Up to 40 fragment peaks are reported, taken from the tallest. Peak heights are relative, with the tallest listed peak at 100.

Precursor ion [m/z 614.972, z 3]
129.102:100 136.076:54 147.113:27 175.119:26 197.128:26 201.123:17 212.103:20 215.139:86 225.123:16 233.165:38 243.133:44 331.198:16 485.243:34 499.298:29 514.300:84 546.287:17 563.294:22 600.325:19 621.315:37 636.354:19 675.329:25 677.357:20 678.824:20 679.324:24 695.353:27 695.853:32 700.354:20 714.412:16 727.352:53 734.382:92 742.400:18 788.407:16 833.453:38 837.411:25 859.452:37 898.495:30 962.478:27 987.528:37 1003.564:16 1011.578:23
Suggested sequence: ELFPDGFSIHHAGM[Oxidation]LR - confident
Modified residues: oxidation on M14; Cleavages seen: 8 of 15; Protein's organism: Homo sapiens
Fragment annotation: 175.119 -> y1 | 215.139 -> a2 | 225.123 -> b2-H2O | 243.133 -> b2 | 499.298 -> y5-CH4SO | 563.294 -> y5 | 621.315 -> y11 2+ | 636.354 -> y6-CH4SO | 678.824 -> y12 2+ | 679.324 -> y12 2+ isotope | 695.353 -> y13-CH4SO 2+ | 695.853 -> y13-CH4SO 2+ isotope | 700.354 -> y6 | 727.352 -> y13 2+ | 837.411 -> y7

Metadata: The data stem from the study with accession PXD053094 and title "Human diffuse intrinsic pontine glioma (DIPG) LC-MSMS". Sampled organism(s): Homo sapiens. Recorded for this sample: material: anti-Flag immunoprecipitate from whole-cell lysate; extract: Flag affinity pull-down, SDS-PAGE gel bands. Digested with trypsin. Instrument: Q Exactive HF, HCD.